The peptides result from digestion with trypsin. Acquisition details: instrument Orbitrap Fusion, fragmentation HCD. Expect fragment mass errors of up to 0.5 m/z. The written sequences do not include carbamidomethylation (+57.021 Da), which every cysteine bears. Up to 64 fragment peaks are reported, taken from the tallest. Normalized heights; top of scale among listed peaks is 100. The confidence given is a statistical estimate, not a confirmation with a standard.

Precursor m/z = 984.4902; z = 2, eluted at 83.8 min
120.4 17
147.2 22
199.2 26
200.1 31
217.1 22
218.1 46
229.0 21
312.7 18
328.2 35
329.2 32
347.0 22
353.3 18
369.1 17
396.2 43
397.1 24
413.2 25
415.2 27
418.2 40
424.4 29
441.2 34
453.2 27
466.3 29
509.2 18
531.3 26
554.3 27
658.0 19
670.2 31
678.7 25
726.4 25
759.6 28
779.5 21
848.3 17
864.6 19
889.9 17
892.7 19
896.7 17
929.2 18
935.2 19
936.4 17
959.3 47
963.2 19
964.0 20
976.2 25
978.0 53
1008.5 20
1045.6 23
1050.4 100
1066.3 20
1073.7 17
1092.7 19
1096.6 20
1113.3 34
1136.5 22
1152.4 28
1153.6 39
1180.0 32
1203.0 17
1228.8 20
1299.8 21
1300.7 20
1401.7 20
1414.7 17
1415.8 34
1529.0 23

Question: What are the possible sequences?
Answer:
* AGAQLLDFGSGSGEFLAEAK	high, 99%

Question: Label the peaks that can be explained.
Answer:
y1	147.2
b3	200.1
y2	218.1
b4	328.2
y3	347.0
a5	413.2
y4	418.2
b5	441.2
y5	531.3
b6	554.3
y10	1008.5
y12	1152.4
y14	1414.7